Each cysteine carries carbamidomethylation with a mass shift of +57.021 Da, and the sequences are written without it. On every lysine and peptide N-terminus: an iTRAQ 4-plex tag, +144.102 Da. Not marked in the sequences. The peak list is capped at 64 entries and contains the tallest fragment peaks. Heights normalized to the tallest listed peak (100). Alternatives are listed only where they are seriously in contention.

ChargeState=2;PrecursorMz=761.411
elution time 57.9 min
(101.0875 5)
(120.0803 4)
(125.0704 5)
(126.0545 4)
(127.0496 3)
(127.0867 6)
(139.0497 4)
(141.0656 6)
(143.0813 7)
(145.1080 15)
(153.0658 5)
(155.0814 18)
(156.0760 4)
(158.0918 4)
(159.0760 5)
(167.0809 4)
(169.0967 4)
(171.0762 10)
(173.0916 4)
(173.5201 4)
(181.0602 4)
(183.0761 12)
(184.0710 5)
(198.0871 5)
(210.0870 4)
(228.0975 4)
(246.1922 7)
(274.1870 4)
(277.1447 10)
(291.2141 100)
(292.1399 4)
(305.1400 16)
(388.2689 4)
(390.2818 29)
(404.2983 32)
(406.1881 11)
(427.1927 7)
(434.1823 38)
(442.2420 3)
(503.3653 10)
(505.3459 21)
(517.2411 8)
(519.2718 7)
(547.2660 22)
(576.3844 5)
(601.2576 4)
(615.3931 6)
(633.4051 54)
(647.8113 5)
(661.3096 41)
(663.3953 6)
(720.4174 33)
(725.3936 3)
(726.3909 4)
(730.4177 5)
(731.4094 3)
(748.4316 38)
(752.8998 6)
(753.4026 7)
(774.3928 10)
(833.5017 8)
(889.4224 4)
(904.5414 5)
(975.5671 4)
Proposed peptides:
  CEININ(+0.98)GATLK, firm
Elemental formula: C59[13C]6H112N16[15N]2O21S
Backbone bonds with an ion: 10 of 10
Source protein: Fibrillin-1 (FBN1, P35555)
Precursor neutral mass: 1520.807 Da
Identified fragments:
intact tag 145.1080
int AT-H2O 155.0814
int AT 173.0916
y1-NH3+ 274.1870
a1+ 277.1447
y1+ 291.2141
b1+ 305.1400
y2+ 404.2983
a2+ 406.1881
b2+ 434.1823
y3+ 505.3459
a3+ 519.2718
b3+ 547.2660
y4+ 576.3844
y5-H2O+ 615.3931
y5+ 633.4051
b4+ 661.3096
y6-H2O+ 730.4177
y6-NH3+ 731.4094
y6+ 748.4316
parent-NH3++ 752.8998
parent-NH3++ isotope 753.4026
b5+ 774.3928
b6+ 889.4224
y8+ 975.5671

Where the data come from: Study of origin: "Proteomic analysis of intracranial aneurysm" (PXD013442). Sampled organism(s): Homo sapiens. The sample: material: brain vessel tissue; groups in itraq mix: control and three intracranial aneurysm subgroups (pooled). Digestion protease: trypsin. Spectra were recorded on LTQ Orbitrap using HCD fragmentation.